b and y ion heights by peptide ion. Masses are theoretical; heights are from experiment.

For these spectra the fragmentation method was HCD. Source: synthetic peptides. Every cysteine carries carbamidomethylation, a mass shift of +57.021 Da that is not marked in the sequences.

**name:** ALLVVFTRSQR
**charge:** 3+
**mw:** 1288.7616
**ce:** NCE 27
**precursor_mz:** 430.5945
175.119: 0.030 <y1+>
185.128: 0.120 <b2+>
298.213: 0.040 <b3+>
397.717: 0.040 <y6++>
447.251: 0.250 <y7++>
496.785: 0.450 <y8++>
553.327: 1.000 <y9++>
609.870: 0.050 <y10++>

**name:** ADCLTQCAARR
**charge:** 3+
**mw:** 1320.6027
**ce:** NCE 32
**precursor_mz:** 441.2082
175.119: 0.200 <y1+>
187.071: 0.170 <b2+>
317.166: 0.040 <y5++>
347.102: 0.100 <b3+>
381.195: 0.100 <y6++>
431.719: 0.960 <y7++>
473.294: 0.020 <y4+>
488.261: 0.700 <y8++>
568.277: 1.000 <y9++>
625.790: 0.480 <y10++>
633.325: 0.040 <y5+>
862.431: 0.030 <y7+>

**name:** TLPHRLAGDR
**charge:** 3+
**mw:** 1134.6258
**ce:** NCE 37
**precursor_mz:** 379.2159
175.119: 1.000 <y1+>
215.139: 0.210 <b2+>
290.146: 0.020 <y2+>
344.198: 0.150 <y6++>
347.167: 0.080 <y3+>
412.728: 0.720 <y7++>
418.204: 0.200 <y4+>
461.254: 0.800 <y8++>
531.289: 0.500 <y5+>